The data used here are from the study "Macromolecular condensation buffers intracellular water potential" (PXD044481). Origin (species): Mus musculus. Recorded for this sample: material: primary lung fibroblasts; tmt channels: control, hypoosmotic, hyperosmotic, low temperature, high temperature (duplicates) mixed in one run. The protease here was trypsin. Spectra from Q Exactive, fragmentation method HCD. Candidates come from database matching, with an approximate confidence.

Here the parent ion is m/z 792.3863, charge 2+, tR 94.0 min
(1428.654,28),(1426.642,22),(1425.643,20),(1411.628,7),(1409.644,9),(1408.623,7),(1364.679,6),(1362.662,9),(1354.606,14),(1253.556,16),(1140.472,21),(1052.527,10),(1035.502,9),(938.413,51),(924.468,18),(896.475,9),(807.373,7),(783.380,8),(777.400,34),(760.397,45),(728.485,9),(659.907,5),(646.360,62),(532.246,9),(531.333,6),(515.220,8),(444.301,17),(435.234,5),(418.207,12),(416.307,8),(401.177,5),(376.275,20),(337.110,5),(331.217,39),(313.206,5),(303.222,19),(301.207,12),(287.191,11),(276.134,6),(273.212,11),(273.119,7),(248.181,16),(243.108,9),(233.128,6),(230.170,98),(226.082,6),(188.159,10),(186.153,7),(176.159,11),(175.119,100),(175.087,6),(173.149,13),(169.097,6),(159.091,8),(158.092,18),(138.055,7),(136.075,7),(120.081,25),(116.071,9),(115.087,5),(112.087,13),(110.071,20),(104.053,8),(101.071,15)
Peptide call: (tmt)-TISDMFQNQDR (very high, 99%)
Theoretical neutral mass: 1582.7612 Da; Mass error: -2.0 ppm; Matched intensity: 64%; Backbone bonds with an ion: 9 of 10; Protein match: Peptidyl-prolyl cis-trans isomerase FKBP10 (Fkbp10, Q61576); Residues: 545-555; Precursor neutral mass: 1582.758 Da; Residues the ladder does not order: Q9-D10
Matched peaks:
- y1, 175.12
- tag ion, 230.17
- b4, 646.36
- y7, 938.41
- b1, 331.22
- b5, 777.40
- imm F, 120.08
- y9, 1140.47
- a1, 303.22
- y1-NH3, 158.09
- b6, 924.47
- b2, 444.30
- y10, 1253.56
- imm Q, 101.07
- imm R-NH3, 112.09
- y3, 418.21
- b7, 1052.53
- b7-NH3, 1035.50
- y4, 532.25
- a6, 896.48
- int. QN, 243.11
- b10, 1409.64
- y4-NH3, 515.22
- parent-H2O^2, 783.38
- a2, 416.31
- imm M, 104.05
- y6, 807.37
- y2-NH3, 273.12
- int. FQ, 276.13
- b3, 531.33
- y3-NH3, 401.18